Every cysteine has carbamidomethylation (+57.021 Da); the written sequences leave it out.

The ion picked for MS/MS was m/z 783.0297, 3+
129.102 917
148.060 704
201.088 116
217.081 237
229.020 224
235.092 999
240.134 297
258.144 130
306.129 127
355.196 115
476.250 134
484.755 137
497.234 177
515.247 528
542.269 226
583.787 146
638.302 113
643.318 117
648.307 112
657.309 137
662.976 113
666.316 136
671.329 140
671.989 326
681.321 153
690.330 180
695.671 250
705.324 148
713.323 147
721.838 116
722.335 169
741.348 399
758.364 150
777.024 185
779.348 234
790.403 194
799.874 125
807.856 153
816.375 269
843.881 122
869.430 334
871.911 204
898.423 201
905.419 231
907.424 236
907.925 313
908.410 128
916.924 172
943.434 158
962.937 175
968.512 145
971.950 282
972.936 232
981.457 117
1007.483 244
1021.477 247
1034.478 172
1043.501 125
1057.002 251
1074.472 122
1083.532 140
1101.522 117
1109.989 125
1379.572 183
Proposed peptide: KEQEPEKVDTEEDGKAEVASE
ID confidence: 0.99
Mods: none; Elemental formula: C96H155N25O43; Calculated monoisotopic mass: 2346.0711 Da; Intensity explained: 70%; Backbone bonds with an ion: 18 of 20; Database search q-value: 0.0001; Organism: Homo sapiens; Neutral mass: 2346.067 Da; Residues whose order the peaks leave open: P5-E6, T10-E11
Annotated peaks:
ion	m/z
y2	235.092
y1	148.060
b4	515.247
b6	741.348
b7	869.430
y17-18^2	907.925
b2-18	240.134
b17^2	971.950
b19^2	1057.002
b18^2	1021.477
y2-18	217.081
b16^2	907.424
b13^2	779.348
y18-17^2	972.936
y9	905.419
b9^2	542.269
b15^2	871.911
b16-18^2	898.423
y8	790.403
precursor-18^3	777.024
y13	1379.572
b4-18	497.234
b17-18^2	962.937
y10	1034.478
y17^2	916.924
b12^2 iso1	722.335
b14^2	807.856
b12-17^2	713.323
b10-18^2	583.787
b8	968.512
b9	1083.532
b11^2	657.309
b8^2	484.755
b8-17^2	476.250
b2	258.144
y17-17^2	908.410
y3	306.129
y20^2	1109.989
y18^2	981.457
AE internal	201.088
b12^2	721.838
PEK internal	355.196
b11-18^2	648.307

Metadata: The origin of the sample is Homo sapiens. The sample: material: frontal cortex; clinical group: Alzheimer's disease. Cleavage enzyme: Lys-N. Note that the data were acquired on Orbitrap Eclipse with HCD fragmentation.